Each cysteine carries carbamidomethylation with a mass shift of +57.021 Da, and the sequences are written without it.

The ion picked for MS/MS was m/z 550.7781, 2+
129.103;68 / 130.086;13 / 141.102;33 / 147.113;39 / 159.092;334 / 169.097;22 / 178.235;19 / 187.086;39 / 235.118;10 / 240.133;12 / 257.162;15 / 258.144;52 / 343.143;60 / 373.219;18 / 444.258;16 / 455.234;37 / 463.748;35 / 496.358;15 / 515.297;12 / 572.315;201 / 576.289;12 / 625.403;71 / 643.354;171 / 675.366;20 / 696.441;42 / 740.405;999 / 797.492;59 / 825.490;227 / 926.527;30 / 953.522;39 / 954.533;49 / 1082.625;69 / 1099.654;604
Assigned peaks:
373.219 y(3)
444.258 y(4)
515.297 y(5)
572.315 y(6)
643.354 y(7)
740.405 y(8)
463.748 y(9)^2+
455.234 y(9)-17^2+
343.143 b(3)-18
141.102 internal-PA-28
169.097 internal-PA
240.133 internal-AAP
159.092 immonium W
Candidate peptides:
1) SSWPAGAAPTR | 99%
PTMs: none | Chemical formula: C48H73N15O15 | Theoretical neutral mass: 1099.5411 Da | Explained intensity: 57% | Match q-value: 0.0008 | Organism: Trichoplusia ni | Order taken from the database: P9-R11

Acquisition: Species in the dataset: Spodoptera frugiperda and Trichoplusia ni. Recorded for this sample: strain: High Five; material: cells; extract: tryptic peptides, high pH reversed-phase prefractionated; method: MaxQuant Andromeda peak list, HCD FTMS. Digested with trypsin. The software merged each recognised isotope cluster into one peak at charge 1.